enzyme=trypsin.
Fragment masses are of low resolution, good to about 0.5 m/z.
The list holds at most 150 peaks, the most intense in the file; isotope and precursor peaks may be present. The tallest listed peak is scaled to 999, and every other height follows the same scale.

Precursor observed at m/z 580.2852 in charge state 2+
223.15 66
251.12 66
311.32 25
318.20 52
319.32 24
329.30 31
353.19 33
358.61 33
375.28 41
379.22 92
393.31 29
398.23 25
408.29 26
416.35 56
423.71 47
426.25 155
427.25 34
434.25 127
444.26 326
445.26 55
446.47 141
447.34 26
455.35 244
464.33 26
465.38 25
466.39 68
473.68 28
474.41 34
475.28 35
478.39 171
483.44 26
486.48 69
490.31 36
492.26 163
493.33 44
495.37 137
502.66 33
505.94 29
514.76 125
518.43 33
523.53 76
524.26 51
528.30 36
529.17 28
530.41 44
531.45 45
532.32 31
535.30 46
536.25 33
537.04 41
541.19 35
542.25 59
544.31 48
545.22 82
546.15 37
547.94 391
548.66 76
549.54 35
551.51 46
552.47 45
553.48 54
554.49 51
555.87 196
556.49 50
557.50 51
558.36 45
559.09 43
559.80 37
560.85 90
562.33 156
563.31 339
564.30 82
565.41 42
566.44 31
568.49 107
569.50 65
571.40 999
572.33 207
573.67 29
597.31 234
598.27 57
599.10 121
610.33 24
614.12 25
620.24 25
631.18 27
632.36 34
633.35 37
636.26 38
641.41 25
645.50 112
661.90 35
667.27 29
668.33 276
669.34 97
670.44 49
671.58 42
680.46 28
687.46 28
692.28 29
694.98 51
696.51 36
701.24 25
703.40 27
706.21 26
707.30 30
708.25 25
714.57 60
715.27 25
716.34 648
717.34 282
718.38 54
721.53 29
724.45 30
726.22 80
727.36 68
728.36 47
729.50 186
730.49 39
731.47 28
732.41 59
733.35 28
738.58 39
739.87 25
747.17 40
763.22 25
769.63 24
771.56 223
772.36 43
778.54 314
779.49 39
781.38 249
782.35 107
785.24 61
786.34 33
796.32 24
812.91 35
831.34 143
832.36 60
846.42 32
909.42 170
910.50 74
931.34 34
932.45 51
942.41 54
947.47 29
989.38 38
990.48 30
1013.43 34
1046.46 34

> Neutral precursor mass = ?
Result 1158.556 Da; calc: (m/z − 1.00728) × 2.

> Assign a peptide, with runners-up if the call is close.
{"SYQLAYDTAK": "99%"}

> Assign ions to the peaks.
ion	m/z
a2	223.15
b2	251.12
b3	379.22
y4	434.25
y8(2+)	455.35
b4-17	475.28
b4	492.26
b4 M+1	493.33
b5-18	545.22
b5-18 M+1	546.15
b5	563.31
b5 M+1	564.30
precursor-18(2+)	571.40
y5	597.31
y5 M+1	598.27
y6	668.33
y6 M+1	669.34
y7	781.38
y7 M+1	782.35
y8	909.42
y8 M+1	910.50
b8	942.41
b9	1013.43

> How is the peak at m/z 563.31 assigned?
Ion: b5. m/z: 563.31. Corresponds to the first 5 residues (SYQLA), charge 1+.